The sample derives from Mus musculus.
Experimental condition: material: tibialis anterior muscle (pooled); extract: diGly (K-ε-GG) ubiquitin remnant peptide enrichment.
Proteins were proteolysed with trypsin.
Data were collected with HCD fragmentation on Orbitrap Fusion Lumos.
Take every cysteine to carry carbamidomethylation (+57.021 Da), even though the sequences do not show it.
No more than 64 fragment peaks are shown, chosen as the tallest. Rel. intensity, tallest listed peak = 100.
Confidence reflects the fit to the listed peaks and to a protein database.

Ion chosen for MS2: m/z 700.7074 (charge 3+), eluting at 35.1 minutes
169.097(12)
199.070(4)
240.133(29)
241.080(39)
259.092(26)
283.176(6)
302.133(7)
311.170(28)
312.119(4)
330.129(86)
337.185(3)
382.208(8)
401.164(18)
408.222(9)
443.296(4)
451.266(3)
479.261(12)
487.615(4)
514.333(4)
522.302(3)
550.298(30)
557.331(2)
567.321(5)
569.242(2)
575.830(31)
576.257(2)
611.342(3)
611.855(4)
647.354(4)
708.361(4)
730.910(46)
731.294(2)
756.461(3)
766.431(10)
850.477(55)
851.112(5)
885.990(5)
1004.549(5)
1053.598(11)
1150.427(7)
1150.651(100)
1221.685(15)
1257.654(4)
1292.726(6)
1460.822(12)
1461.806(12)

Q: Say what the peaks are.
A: {"443.30": "y_4", "514.33": "y_5 +A", "756.46": "y_6 +K[GG]", "1053.60": "y_9 +PAE", "1150.65": "y_10 +P", "575.83": "y_10²⁺", "1221.69": "y_11 +A", "611.34": "y_11²⁺", "1292.73": "y_12 +A", "1460.82": "y_14 +PA", "730.91": "y_14²⁺", "766.43": "y_15²⁺ +A", "850.48": "y_17²⁺ +PA", "885.99": "y_18²⁺ +A", "259.09": "b_2 +[Acetyl]-SE", "330.13": "b_3 +A", "401.16": "b_4 +A", "567.32": "y_10-NH3²⁺", "241.08": "b_2-H2O", "312.12": "b_3-H2O", "302.13": "a_3", "169.10": "int. AP", "240.13": "int. AAP", "311.17": "int. AAPA", "337.19": "int. PAAP", "408.22": "int. PAAPA", "479.26": "int. PAAPAA", "708.36": "int. PPAEK[GG]A"}

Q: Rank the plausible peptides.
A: [Acetyl]-SEAAPAAPAAAPPAEK[GG]APAKK
How sure: probable
Other candidates: none in contention